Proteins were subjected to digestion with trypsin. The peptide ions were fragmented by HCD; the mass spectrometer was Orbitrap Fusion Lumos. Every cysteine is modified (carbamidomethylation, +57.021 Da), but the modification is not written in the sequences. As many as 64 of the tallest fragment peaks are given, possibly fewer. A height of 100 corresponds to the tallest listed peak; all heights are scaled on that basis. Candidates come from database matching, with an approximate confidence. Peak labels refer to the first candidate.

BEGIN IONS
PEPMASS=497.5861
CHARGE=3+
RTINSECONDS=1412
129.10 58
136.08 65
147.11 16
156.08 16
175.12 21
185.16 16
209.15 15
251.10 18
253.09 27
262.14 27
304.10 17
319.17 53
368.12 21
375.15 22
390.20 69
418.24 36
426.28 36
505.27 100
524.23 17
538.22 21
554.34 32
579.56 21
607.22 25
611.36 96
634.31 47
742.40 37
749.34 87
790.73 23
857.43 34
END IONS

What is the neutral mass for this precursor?
Neutral mass = 3 × (m/z − 1.00728) = 1489.736 Da.

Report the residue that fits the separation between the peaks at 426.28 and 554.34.
The two peaks differ by 128.06; this matches glutamine (Q), residue mass 128.06.

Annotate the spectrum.
* 175.12 = y(1) +R
* 319.17 = y(3) +SG
* 418.24 = y(4) +V
* 505.27 = y(5) +S
* 634.31 = y(6) +E
* 749.34 = y(7) +D
* 426.28 = b(4)
* 554.34 = b(5) +Q
* 611.36 = b(6) +G
* 742.40 = b(7) +M
* 857.43 = b(8) +D
* 524.23 = y(10)-18^2+
* 304.10 = GMD internal

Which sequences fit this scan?
- RGLVQGMDESVSGR | 0.99

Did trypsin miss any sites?
Uncut after R1; total 1.

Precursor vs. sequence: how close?
m/z calculated: 497.5842. Resulting error: +3.8 ppm.

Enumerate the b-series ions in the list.
b4, b5, b6, b7 and b8.